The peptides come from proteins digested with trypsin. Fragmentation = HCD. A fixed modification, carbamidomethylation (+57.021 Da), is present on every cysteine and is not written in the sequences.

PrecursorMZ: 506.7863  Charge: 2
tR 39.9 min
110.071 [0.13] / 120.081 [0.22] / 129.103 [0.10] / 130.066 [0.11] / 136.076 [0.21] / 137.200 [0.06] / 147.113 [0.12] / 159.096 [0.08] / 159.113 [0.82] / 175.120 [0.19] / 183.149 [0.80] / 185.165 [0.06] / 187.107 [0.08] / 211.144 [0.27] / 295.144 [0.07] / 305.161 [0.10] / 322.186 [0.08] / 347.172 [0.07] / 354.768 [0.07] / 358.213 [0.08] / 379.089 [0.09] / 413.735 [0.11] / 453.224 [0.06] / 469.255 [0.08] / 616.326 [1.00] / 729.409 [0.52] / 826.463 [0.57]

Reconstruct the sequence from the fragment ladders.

Precursor m/z 506.7863, charge 2+, neutral mass 1011.558 Da.

y-ion series, C-terminus onward, starting at 19.018 (water plus a proton):
y1 175.120: +156.102 = R
y2 322.186: +147.066 = F
y3 469.255: +147.069 = F
y4 616.326: +147.071 = F
y5 729.409: +113.083 = L/I
y6 826.463: +97.054 = P
From the final y ion to the full peptide (MH+): 186.10 = possibly S + V (order not shown)

Partial sequence: <gap 186.10>PLFFFR. L = Leu or Ile.

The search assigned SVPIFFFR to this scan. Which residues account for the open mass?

The gap of 186.10 is SV, calculated 186.100.
Whole peptide: calculated 1011.554 Da, measured 1011.558.

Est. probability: 0.99
Assigned peaks: [(616.326, "y4"), (159.113, "a2"), (183.149, "int. PI-CO"), (826.463, "y6"), (729.409, "y5"), (211.144, "int. PI"), (120.081, "immonium F"), (175.120, "y1"), (413.735, "y6(2+)"), (305.161, "y2-NH3"), (469.255, "y3"), (358.213, "int. PIF"), (322.186, "y2"), (187.107, "b2"), (295.144, "int. FF")]